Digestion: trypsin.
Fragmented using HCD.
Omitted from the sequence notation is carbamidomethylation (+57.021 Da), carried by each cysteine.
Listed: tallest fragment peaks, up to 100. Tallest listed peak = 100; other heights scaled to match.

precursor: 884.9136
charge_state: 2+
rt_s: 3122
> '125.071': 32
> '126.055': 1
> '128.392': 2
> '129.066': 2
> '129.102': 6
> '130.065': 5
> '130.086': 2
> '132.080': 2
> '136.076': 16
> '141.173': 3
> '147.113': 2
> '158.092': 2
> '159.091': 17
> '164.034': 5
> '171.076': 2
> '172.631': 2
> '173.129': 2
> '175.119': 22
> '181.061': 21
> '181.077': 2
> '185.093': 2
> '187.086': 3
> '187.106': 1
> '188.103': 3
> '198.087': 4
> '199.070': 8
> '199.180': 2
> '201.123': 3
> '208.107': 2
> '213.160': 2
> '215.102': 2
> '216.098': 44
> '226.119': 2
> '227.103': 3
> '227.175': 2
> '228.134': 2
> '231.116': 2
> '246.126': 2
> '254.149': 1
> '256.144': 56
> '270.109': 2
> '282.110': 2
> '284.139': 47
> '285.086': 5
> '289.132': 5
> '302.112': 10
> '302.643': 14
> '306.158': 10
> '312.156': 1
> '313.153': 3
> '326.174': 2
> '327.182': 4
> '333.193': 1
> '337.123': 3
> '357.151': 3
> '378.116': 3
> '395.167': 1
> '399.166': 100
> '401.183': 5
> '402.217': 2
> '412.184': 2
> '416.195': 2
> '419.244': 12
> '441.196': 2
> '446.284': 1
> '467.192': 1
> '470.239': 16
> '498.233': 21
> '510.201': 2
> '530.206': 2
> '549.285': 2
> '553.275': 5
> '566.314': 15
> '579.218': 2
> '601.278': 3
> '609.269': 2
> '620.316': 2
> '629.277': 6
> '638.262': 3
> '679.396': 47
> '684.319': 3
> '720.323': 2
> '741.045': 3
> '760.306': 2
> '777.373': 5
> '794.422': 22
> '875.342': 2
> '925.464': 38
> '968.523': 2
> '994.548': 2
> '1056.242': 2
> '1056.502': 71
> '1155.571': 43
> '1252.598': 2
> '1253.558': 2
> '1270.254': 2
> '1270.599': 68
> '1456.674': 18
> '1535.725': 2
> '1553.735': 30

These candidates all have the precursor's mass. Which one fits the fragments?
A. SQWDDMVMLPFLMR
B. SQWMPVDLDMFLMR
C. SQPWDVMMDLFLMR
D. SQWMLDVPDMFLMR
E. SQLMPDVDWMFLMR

Answer: C

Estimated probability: 99%
Interpreted peaks: 158.092 = y1-17; 159.091 = immonium W; 175.119 = y1; 187.106 = internal DV-28; 188.103 = a2; 198.087 = b2-18; 199.070 = b2-17; 215.102 = internal DV; 216.098 = b2; 226.119 = internal QP; 231.116 = internal VM; 256.144 = internal PW-28; 284.139 = internal PW; 289.132 = y2-17; 302.112 = internal WD; 306.158 = y2; 313.153 = b3; 378.116 = internal MMD; 399.166 = internal PWD; 401.183 = internal WDV; 402.217 = y3-17; 419.244 = y3; 498.233 = internal PWDV; 549.285 = y4-17; 566.314 = y4; 629.277 = internal PWDVM; 679.396 = y5; 720.323 = y11-17^2; 777.373 = y12^2; 794.422 = y6; 925.464 = y7; 1056.502 = y8; 1155.571 = y9; 1252.598 = y10-18; 1270.599 = y10; 1456.674 = y11; 1535.725 = y12-18; 1553.735 = y12